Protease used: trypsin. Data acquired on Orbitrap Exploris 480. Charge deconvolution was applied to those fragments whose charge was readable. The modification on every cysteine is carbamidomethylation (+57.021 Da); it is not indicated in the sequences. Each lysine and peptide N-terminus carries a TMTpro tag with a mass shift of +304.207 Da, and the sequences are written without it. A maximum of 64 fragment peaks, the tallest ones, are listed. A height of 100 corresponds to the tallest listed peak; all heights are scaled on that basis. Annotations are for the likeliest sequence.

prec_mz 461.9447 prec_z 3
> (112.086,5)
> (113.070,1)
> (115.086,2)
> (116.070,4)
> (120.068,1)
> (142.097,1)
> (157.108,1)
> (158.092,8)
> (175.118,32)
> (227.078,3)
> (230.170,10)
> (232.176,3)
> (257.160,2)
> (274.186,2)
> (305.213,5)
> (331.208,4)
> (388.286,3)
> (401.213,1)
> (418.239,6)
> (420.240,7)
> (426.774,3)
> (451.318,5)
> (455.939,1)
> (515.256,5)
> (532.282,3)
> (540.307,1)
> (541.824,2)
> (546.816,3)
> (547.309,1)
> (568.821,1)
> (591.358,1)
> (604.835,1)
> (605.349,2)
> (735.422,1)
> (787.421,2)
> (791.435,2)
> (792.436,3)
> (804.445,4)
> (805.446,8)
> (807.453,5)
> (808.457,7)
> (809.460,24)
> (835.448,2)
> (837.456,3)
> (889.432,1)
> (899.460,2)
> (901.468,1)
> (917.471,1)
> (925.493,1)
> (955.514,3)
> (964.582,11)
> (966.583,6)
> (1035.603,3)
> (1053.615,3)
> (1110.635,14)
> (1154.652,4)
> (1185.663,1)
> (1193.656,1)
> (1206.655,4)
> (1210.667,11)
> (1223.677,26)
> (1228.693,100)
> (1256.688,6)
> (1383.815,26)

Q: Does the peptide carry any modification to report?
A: Negative.

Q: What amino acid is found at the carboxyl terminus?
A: R (arginine).

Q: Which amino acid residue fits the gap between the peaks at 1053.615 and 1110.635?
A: That is a gap of 57.020, so it matches glycine (G) (residue mass 57.021).

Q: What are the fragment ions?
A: 175.118: y1 +R, 274.186: y2 +V, 331.208: y3 +G, 418.239: y4 +S, 532.282: y5 +N, 964.582: y6 +K, 420.240: b1 +D, 426.774: b2(2+) +K, 966.583: b3 +N, 1053.615: b4 +S, 1110.635: b5 +G, 605.349: b6(2+) +V, 157.108: y1-H2O, 158.092: y1-NH3, 257.160: y2-NH3, 401.213: y4-NH3, 515.256: y5-NH3, 1035.603: b4-H2O, 546.816: b5-H2O(2+), 547.309: b5-NH3(2+), 455.939: p-H2O(3+), 1383.815: p, 112.086: imm. R-NH3, 305.213: cleaved tag

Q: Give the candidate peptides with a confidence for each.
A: DKNSGVR
Reliability: 99%

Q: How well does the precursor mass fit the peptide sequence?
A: Error in ppm: -0.3 (calculated m/z 461.9448).

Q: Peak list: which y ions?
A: y1, y2, y3, y4, y5 and y6.

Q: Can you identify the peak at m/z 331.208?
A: That peak, m/z 331.208, is y3: the last 3 residues (GVR), charge 1+.

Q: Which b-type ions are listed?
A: b1, b2, b3, b4, b5 and b6.